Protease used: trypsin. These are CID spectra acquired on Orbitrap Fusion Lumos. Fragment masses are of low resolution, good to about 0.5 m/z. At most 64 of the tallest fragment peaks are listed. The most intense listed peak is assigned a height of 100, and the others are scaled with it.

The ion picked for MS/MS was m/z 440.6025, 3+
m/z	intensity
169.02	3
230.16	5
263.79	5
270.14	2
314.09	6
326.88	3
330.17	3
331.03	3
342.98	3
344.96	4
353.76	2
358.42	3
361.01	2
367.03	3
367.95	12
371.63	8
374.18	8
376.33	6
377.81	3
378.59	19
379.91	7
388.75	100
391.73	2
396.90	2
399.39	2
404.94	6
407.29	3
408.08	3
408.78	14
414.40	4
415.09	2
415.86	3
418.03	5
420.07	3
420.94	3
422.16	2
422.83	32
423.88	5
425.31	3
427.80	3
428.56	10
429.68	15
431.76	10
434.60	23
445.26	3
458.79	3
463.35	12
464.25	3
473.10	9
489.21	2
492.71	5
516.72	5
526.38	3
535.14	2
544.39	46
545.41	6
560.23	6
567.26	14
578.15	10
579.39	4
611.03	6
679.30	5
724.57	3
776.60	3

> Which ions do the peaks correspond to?
376.33 y1, 463.35 y2, 578.15 y3, 776.60 y5, 388.75 y5 2+, 567.26 y6 2+, 378.59 y6 3+, 544.39 b3, 429.68 b6 2+, 473.10 b7 2+, 434.60 precursor-H2O 3+, 464.25 y2 13C, 545.41 b3 13C

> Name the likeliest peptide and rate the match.
  VSK(+229.16)PTDSK(+229.16)	very high

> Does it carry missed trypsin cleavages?
No.

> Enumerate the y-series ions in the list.
y1, y2, y3, y5 and y6.

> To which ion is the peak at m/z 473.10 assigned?
The signal at m/z 473.10 corresponds to b7 2+, namely the first 7 residues (VSKPTDS), charge 2+.

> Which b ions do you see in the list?
b3, b6 and b7.